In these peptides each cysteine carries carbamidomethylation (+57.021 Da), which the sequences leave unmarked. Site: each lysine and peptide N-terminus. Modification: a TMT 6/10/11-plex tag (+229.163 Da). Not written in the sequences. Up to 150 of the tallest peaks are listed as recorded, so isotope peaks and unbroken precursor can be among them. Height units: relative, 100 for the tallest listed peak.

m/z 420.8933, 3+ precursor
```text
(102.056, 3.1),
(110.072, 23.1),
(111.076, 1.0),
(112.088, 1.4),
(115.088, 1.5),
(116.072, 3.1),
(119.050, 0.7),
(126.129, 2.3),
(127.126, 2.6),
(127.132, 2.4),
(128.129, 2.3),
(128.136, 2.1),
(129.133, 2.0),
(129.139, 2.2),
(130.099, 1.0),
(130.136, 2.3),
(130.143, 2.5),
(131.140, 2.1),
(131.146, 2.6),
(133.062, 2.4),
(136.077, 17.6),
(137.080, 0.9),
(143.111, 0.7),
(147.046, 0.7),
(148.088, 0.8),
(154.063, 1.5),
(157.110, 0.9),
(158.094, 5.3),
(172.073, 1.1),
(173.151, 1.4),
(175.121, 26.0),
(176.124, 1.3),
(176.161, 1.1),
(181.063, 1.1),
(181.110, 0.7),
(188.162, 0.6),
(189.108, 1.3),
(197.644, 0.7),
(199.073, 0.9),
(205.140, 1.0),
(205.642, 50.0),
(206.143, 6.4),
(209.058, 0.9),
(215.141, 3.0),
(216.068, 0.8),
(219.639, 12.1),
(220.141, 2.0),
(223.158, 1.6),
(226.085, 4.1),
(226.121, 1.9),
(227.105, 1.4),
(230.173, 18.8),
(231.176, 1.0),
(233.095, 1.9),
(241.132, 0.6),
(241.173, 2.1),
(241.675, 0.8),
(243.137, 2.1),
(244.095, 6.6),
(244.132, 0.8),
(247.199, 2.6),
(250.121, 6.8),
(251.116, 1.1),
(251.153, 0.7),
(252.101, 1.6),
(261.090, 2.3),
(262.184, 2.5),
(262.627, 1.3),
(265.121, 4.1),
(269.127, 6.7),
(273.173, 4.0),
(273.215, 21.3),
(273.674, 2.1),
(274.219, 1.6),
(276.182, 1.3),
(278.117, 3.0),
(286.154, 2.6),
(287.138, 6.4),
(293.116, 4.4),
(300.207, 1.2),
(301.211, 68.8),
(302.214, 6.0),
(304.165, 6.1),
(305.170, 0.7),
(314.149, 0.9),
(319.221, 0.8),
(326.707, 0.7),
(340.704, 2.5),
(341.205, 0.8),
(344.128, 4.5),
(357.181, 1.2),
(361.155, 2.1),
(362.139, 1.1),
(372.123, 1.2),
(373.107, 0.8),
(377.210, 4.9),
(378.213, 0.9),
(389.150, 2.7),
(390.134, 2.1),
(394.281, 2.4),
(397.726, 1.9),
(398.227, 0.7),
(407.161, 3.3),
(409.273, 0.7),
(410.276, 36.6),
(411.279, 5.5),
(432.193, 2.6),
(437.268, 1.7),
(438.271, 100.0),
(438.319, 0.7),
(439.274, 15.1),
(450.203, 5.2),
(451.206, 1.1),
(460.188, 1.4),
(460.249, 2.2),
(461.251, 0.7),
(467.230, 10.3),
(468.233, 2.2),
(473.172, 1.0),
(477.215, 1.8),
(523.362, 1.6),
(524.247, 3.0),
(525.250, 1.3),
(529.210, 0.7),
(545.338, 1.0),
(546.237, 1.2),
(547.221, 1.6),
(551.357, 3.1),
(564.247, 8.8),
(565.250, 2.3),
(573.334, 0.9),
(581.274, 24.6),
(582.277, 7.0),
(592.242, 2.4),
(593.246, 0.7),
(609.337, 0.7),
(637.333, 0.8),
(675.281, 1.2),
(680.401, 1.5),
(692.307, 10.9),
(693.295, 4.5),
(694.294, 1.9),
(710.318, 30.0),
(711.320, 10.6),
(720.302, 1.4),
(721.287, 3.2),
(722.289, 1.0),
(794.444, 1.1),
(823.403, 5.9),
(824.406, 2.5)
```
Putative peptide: AHIENYER 99%
Mods: only the fixed ones; Chemical formula: C52[13C]4H86N15[15N]O17; Calculated monoisotopic mass: 1259.6461 Da; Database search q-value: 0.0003; Order not shown by the fragments: none
Peak labels: 175.121 y1, 304.165 y2, 467.230 y3, 581.274 y4, 710.318 y5, 823.403 y6, 301.211 b1, 438.271 b2, 219.639 b2²⁺, 551.357 b3, 276.182 b3²⁺, 680.401 b4, 340.704 b4²⁺, 794.444 b5, 397.726 b5²⁺, 157.110 y1-H2O, 158.094 y1-NH3, 286.154 y2-H2O, 287.138 y2-NH3, 450.203 y3-NH3, 564.247 y4-NH3, 692.307 y5-H2O, 693.295 y5-NH3, 273.215 a1, 410.276 a2, 523.362 a3, 215.141 int. IE-CO, 223.158 int. HI-CO, 226.085 int. EN-H2O, 243.137 int. IE, 244.095 int. EN, 250.121 int. NY-CO, 251.153 int. HI, 265.121 int. YE-CO, 278.117 int. NY, 293.116 int. YE, 357.181 int. IEN, 389.150 int. ENY-H2O, 407.161 int. ENY, 102.056 imm(E), 110.072 imm(H), 112.088 imm(R-NH3), 136.077 imm(Y), 230.173 cleaved tag, 126.129 reporter, 127.126 reporter, 127.132 reporter, 128.129 reporter, 128.136 reporter, 129.133 reporter, 129.139 reporter, 130.136 reporter, 130.143 reporter, 131.140 reporter, 131.146 reporter, 111.076 imm(H) iso1, 137.080 imm(Y) iso1, 176.124 y1 iso1, 220.141 b2²⁺ iso1, 231.176 cleaved tag iso1, 274.219 a1 iso1, 302.214 b1 iso1, 305.170 y2 iso1, 341.205 b4²⁺ iso1, 398.227 b5²⁺ iso1, 411.279 a2 iso1, 439.274 b2 iso1, 451.206 y3-NH3 iso1, 468.233 y3 iso1, 565.250 y4-NH3 iso1, 582.277 y4 iso1, 694.294 y5-NH3 iso1, 711.320 y5 iso1, 824.406 y6 iso1

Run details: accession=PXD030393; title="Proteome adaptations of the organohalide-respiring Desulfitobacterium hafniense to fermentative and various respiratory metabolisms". Taxon: Desulfitobacterium hafniense DCB-2. Sample details: strain: DCB-2; material: cells; extract: OFF-Gel peptide fraction; fraction: 05. The proteins had been digested by trypsin. Measured on Orbitrap Fusion Lumos (HCD).